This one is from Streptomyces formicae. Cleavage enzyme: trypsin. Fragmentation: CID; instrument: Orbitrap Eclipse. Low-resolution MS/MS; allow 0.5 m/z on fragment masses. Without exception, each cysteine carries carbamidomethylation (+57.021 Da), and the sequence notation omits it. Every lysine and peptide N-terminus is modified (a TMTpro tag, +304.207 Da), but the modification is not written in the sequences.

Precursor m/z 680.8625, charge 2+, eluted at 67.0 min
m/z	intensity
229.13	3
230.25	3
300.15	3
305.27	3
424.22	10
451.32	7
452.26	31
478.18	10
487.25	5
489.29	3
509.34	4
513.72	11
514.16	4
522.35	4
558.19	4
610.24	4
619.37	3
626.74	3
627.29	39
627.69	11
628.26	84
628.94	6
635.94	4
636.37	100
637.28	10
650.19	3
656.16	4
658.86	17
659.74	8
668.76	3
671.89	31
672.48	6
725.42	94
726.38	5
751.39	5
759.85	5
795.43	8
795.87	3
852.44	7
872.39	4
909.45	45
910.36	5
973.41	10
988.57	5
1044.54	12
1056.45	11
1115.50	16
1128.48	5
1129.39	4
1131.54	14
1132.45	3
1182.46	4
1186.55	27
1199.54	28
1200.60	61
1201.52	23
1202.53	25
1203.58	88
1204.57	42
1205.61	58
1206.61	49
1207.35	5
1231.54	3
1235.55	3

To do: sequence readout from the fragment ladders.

Precursor (2+) at m/z 680.8625: neutral mass 1359.710 Da.

The y ions, taken from the C-terminus, build up from water plus a proton (19.018):
y 489.29: +470.27 = a gap that this step does not resolve
y 636.37: +147.08 = F
y 751.39: +115.02 = D
y 852.44: +101.05 = T
y 909.45: +57.01 = G
Step from the final y ion to the whole peptide (MH+): 451.27 = F with the terminal +304.21

Series: b; read from: N-terminus; start: a proton (1.007):
b1 452.26: +451.25 = F with the terminal +304.21
b2 509.34: +57.08 = G
b3 610.24: +100.90 = T
b4 725.42: +115.18 = D
b5 872.39: +146.97 = F
b6 973.41: +101.02 = T
b7 1044.54: +71.13 = A
b8 1115.50: +70.96 = A
b9 1186.55: +71.05 = A
Gap from the last b ion to MH+ - H2O: 156.16 = R

Matched peptide: FGTDFTAAAR. Calculated mass: 1359.711 Da.

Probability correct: 99%
Interpreted peaks: 489.29 y5, 636.37 y6, 751.39 y7, 852.44 y8, 909.45 y9, 452.26 b1, 509.34 b2, 610.24 b3, 725.42 b4, 872.39 b5, 973.41 b6, 1044.54 b7, 1115.50 b8, 1186.55 b9, 229.13 y2-NH3, 300.15 y3-NH3, 619.37 y6-NH3, 424.22 a1, 671.89 p-H2O++, 637.28 y6 13C, 726.38 b4 13C, 910.36 y9 13C